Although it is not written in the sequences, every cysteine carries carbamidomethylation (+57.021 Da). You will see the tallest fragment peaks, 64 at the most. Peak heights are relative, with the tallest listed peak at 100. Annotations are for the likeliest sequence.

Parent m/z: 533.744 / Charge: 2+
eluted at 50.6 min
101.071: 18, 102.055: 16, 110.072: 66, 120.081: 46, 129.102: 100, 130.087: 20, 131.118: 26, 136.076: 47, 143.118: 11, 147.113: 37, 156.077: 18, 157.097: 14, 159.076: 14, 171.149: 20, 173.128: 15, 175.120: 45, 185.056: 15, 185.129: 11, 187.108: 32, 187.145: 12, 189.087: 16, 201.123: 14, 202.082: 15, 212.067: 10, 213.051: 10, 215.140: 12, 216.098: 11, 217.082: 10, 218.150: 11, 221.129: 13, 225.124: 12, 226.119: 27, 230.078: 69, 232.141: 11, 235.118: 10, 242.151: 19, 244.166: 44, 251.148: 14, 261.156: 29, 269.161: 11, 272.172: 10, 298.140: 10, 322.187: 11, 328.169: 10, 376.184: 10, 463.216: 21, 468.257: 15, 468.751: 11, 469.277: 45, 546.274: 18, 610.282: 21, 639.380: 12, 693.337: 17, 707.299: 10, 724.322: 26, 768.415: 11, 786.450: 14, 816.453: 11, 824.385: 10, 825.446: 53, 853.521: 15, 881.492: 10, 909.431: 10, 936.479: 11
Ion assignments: 120.08: F immonium, 129.10: y(1)-H2O, 130.09: y(1)-NH3, 147.11: y(1), 202.08: a(2), 212.07: b(2)-H2O, 213.05: b(2)-NH3, 230.08: b(2), 261.16: y(2), 376.18: y(3), 463.22: y(4), 610.28: y(5), 707.30: y(6)-NH3, 724.32: y(6)
Leading candidate: DNINFSDNK
Estimated confidence: 0.99
PTMs: none
Molecular formula: C44H67N13O18
Intensity explained: 32%
Cleavages seen: 7 of 8
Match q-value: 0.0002
Source protein: Ubiquitin carboxyl-terminal hydrolase (DPMN_104498, A0A9D4HD88)
Position in protein: 107-115
Measured neutral mass: 1065.473 Da
Order not shown by the fragments: D1-N2

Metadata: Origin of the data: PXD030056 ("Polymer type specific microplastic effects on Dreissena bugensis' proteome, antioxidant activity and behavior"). Biological source: Dreissena rostriformis bugensis. Experimental condition: material: digestive gland. Proteolysis was carried out with trypsin. Spectra from Q Exactive HF-X.